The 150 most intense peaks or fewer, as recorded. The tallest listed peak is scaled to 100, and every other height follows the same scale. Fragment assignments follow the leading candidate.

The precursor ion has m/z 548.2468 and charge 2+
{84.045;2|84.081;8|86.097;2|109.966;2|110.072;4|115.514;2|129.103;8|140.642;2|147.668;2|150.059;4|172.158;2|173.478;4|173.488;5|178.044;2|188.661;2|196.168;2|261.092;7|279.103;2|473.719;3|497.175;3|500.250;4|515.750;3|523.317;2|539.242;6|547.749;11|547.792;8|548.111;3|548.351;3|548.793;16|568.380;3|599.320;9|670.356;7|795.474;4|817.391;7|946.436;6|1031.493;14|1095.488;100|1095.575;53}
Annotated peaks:
150.059  y1
279.103  y2
497.175  y4
500.250  b5
599.320  b6
670.356  b7
817.391  b8
946.436  b9
473.719  b9++
261.092  y2-H2O
539.242  precursor-H2O++
1095.488  precursor
84.045  E-H2O immonium
84.081  K-NH3 immonium
Proposed sequence: KQDGAVAM(+15.99)EM, probability 99%
Molecular formula: C43H74N12O17S2
Monoisotopic mass: 1094.4736 Da
Precursor error: +4.9 ppm
Cleavages seen: 5 of 9
Source protein: Plasma membrane calcium-transporting ATPase 3 (ATP2B3, Q16720)
Taxon: Homo sapiens

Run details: Sample origin: Homo sapiens. No protease was used to prepare these peptides. The data come from Orbitrap Fusion.